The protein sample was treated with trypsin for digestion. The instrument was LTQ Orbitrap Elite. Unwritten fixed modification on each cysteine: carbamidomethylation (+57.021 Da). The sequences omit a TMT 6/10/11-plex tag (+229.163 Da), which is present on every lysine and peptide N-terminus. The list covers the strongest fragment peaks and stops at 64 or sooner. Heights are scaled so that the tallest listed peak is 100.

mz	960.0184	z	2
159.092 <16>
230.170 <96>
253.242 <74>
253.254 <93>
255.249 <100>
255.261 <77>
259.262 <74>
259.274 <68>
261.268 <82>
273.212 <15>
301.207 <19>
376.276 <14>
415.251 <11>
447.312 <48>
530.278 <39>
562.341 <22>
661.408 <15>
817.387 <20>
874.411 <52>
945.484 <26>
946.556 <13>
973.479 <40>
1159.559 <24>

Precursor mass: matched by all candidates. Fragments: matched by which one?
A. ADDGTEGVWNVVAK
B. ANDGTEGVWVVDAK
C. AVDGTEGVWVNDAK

B - ANDGTEGVWVVDAK. Matched b and y ion counts: 3 for A, 12 for B and 4 for C.

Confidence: 0.99
Peak annotations: 159.092 imm(W) | 230.170 cleaved tag | 273.212 a1 | 301.207 b1 | 376.276 y1 | 415.251 b2 | 447.312 y2 | 530.278 b3 | 562.341 y3 | 661.408 y4 | 817.387 b6 | 874.411 b7 | 945.484 a8 | 946.556 y6 | 973.479 b8 | 1159.559 b9